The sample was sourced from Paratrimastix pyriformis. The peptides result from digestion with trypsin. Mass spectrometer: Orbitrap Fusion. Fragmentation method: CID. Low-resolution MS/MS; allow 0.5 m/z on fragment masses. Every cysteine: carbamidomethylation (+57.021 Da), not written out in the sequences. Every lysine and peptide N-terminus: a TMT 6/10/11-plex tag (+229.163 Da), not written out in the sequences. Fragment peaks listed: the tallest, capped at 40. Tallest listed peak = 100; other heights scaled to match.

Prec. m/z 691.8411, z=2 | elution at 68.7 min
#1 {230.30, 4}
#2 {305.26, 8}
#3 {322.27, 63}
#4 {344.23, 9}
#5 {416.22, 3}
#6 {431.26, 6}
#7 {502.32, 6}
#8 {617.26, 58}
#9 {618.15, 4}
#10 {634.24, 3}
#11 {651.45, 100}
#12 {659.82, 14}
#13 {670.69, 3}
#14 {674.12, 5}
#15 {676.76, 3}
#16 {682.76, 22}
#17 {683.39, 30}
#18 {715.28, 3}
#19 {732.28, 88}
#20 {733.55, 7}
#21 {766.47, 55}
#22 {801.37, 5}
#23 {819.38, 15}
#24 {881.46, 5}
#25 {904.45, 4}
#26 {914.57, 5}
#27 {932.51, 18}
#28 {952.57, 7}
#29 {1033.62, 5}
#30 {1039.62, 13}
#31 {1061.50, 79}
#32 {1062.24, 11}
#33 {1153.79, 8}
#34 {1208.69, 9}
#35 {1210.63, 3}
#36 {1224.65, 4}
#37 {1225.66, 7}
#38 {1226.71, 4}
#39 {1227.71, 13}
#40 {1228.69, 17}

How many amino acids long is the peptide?
It contains 10 residues.

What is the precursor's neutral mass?
The calculation (m/z − 1.00728) × 2 returns 1381.668 Da.

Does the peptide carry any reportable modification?
No, there is none to report.

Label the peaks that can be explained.
651.45 -> y5, 732.28 -> b5, 1061.50 -> b8, 322.27 -> y2, 617.26 -> b4, 766.47 -> y6, 682.76 -> prec-18^2, 932.51 -> b7, 819.38 -> b6, 1039.62 -> y9, 1208.69 -> b9, 344.23 -> b1, 305.26 -> y2-17, 952.57 -> y8, 431.26 -> b2, 502.32 -> b3, 801.37 -> b6-18, 881.46 -> y7, 914.57 -> b7-18, 1033.62 -> a8, 904.45 -> a7, 618.15 -> b4 isotope, 715.28 -> b5-17

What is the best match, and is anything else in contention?
NSADDSIEFR
Probability correct: 99%

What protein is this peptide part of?
Brix domain (PAPYR_10526, A0ABQ8U9Y7), residues 183 to 192.

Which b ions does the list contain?
b1, b2, b3, b4, b5, b6, b7, b8 and b9.

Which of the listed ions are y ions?
y2, y5, y6, y7, y8 and y9.